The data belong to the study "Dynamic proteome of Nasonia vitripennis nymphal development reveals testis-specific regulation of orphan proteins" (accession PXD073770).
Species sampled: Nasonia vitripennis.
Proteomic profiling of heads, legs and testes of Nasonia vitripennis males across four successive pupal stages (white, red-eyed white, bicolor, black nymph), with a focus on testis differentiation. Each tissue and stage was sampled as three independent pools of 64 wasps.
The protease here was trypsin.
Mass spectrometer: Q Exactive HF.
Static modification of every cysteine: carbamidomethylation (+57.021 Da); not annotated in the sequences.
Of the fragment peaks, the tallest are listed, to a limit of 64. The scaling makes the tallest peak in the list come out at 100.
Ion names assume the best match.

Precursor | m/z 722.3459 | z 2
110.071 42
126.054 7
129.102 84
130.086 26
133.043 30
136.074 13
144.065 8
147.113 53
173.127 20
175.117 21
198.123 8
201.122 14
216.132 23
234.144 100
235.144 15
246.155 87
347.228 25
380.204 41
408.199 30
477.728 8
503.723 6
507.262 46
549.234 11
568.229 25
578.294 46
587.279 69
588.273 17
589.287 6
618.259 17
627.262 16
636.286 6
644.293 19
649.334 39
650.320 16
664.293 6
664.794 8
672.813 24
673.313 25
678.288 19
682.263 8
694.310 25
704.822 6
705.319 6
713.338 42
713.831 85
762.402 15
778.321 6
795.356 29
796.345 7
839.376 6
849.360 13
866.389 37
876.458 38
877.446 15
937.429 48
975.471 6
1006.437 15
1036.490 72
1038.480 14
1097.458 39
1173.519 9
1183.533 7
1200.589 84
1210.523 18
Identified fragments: 147.113: y1 | 234.144: y2 | 347.228: y3 | 507.262: y4 | 578.294: y5 | 649.334: y6 | 876.458: y8 | 1036.490: y9 | 587.279: y10++ | 672.813: y12++ | 408.199: b4 | 568.229: b5 | 795.356: b7 | 866.389: b8 | 937.429: b9 | 1097.458: b10 | 549.234: b10++ | 130.086: y1-NH3 | 216.132: y2-H2O | 664.293: y12-NH3++ | 849.360: b8-NH3 | 129.102: a2 | 380.204: a4 | 713.338: precursor-H2O++ | 713.831: precursor-NH3++ | 173.127: int LS-CO | 201.122: int LS | 110.071: imm. H | 133.043: imm. C(cam) | 664.794: y12-NH3++ isotope | 673.313: y12++ isotope
Top candidate: VGNHCNLAACLSK
Match confidence: very strong, 99%
Alternative assignments: none
PTMs: only the fixed ones | Chemical formula: C58H98N20O19S2 | Calculated monoisotopic mass: 1442.6759 Da | Intensity explained: 69% | Cleavages seen: 10 of 12 | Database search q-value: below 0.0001 | From protein: Putative odorant binding protein 28 (OBP28, G8B1N3) | Residues: 104-116 | Neutral mass: 1442.677 Da | Order not shown by the fragments: G2-N3, N6-L7